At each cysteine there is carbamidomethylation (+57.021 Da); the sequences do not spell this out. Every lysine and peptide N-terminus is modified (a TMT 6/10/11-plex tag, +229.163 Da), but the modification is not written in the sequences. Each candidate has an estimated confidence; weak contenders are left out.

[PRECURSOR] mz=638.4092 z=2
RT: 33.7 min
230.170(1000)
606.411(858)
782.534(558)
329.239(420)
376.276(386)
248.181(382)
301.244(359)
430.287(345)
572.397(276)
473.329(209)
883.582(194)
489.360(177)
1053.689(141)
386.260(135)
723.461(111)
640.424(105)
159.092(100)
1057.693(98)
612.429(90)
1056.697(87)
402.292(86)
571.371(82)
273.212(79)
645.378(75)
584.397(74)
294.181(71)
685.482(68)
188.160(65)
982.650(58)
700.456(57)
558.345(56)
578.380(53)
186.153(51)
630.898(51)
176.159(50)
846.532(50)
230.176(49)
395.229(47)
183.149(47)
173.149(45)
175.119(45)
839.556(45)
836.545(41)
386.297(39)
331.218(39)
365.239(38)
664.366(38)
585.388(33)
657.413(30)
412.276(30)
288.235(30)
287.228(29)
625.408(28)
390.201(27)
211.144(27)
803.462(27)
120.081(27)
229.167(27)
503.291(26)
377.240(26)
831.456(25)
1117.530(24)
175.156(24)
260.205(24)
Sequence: VTPLM(+15.99)IK
Probability correct: 0.85
Other possibilities: VTPIM(+15.99)LK [0.10]
Leucine and isoleucine cannot be told apart here.
Modified residues: oxidation on M5
Molecular formula: C53[13C]8H108N10[15N]2O14S
Calculated monoisotopic mass: 1274.8038 Da
Mass error: +0.1 ppm
Share of listed intensity explained: 64%
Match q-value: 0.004
Annotation, taking the likeliest candidate:
230.170(1000) cleaved tag
606.411(858) precursor-CH4SO²⁺
782.534(558) y5-CH4SO
329.239(420) b1
376.276(386) y1
248.181(382) unassigned
301.244(359) a1
430.287(345) b2
572.397(276) y3-CH4SO
473.329(209) unassigned
883.582(194) y6-CH4SO
489.360(177) y2
1053.689(141) unassigned
386.260(135) unassigned
723.461(111) b5-CH4SO
640.424(105) b4
159.092(100) unassigned
1057.693(98) unassigned
612.429(90) a4
1056.697(87) unassigned
402.292(86) a2
571.371(82) unassigned
273.212(79) unassigned
645.378(75) unassigned
584.397(74) unassigned
294.181(71) unassigned
685.482(68) y4-CH4SO
188.160(65) unassigned
982.650(58) unassigned
700.456(57) unassigned
558.345(56) unassigned
578.380(53) unassigned
186.153(51) unassigned
630.898(51) unassigned
176.159(50) unassigned
846.532(50) y5
230.176(49) unassigned
395.229(47) unassigned
183.149(47) unassigned
173.149(45) unassigned
175.119(45) unassigned
839.556(45) unassigned
836.545(41) b6-CH4SO
386.297(39) unassigned
331.218(39) unassigned
365.239(38) unassigned
664.366(38) unassigned
585.388(33) unassigned
657.413(30) unassigned
412.276(30) b2-H2O
288.235(30) unassigned
287.228(29) unassigned
625.408(28) unassigned
390.201(27) unassigned
211.144(27) unassigned
803.462(27) unassigned
120.081(27) unassigned
229.167(27) unassigned
503.291(26) unassigned
377.240(26) unassigned
831.456(25) unassigned
1117.530(24) unassigned
175.156(24) unassigned
260.205(24) unassigned

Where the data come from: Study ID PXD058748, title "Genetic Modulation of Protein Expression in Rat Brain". The biological source of the sample is Rattus norvegicus. Conditions of this sample: material: whole brain. Cleavage enzyme: trypsin. For these measurements the instrument was Orbitrap Fusion and fragmentation was done by HCD.